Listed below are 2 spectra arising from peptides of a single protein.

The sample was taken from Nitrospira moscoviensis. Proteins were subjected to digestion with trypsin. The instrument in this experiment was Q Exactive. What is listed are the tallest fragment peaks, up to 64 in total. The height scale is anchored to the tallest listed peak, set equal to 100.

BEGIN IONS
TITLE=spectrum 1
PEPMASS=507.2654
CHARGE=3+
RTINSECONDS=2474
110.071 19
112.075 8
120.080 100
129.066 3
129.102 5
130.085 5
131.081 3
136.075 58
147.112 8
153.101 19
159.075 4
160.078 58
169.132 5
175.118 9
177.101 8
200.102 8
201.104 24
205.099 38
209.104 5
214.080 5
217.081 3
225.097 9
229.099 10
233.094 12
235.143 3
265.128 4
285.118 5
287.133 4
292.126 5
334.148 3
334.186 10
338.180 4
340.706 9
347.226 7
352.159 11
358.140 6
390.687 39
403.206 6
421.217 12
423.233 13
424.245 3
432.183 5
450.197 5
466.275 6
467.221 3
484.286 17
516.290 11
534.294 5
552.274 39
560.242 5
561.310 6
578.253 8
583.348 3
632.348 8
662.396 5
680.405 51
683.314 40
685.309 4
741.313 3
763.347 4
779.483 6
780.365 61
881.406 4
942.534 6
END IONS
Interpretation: FGSSAQYVPVHSIK, firm, 99%
What each peak is:
- y1 +K, 147.112
- y3 +SI, 347.226
- y4 +H, 484.286
- y5 +V, 583.348
- y6 +P, 680.405
- y6++, 340.706
- y7 +V, 779.483
- y8 +Y, 942.534
- b2 +FG, 205.099
- b3 +S, 292.126
- b5 +SA, 450.197
- b6 +Q, 578.253
- b7 +Y, 741.313
- y1-H2O, 129.102
- y1-NH3, 130.085
- y4-H2O, 466.275
- y6-H2O, 662.396
- b5-H2O, 432.183
- b6-H2O, 560.242
- a2, 177.101
- int SA-CO, 131.081
- int SA, 159.075
- int AQ, 200.102
- int HS, 225.097
- int SAQ, 287.133
- int PVH, 334.186
- int HSI, 338.180
- int PVHS, 421.217
- immonium H, 110.071
- immonium F, 120.080
- immonium Y, 136.075
Likely also present: MTPMETFR, 2+, precursor 506.73. Ions: y1 175.118, b2 233.094, y3 423.233, y4 552.274, y5 683.314, y6 780.365

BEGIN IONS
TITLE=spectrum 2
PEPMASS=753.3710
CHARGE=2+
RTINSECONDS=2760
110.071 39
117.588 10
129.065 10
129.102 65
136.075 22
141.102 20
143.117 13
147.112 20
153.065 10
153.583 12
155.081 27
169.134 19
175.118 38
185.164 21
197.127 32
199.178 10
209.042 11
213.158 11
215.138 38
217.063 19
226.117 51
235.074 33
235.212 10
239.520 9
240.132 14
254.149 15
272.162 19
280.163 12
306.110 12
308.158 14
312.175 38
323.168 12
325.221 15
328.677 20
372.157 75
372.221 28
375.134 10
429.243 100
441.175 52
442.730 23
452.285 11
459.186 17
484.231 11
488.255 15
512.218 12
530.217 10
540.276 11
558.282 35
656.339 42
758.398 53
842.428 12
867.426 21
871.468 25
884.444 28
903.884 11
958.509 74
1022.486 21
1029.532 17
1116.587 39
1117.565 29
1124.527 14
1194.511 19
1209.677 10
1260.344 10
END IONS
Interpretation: EIM[Oxidation]SASLSLEGPQK, good, 90%
What each peak is:
- y1 +K, 147.112
- y3 +PQ, 372.221
- y4 +G, 429.243
- y5 +E, 558.282
- y7 +SL, 758.398
- y9 +SL, 958.509
- y11 +SA, 1116.587
- y1-H2O, 129.102
- y5-H2O, 540.276
- b3-H2O, 372.157
- b4-H2O, 459.186
- b5-H2O, 530.217
- a2, 215.138
- int M[Oxidation]SA, 306.110

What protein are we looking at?
Bifunctional chorismate mutase/prephenate dehydratase (pheA, A0A0K2G777).

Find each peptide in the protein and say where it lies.
EIMSASLSLEGPQK (78-91), FGSSAQYVPVHSIK (110-123).

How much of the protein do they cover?
28 of 358 amino acid residues (8%).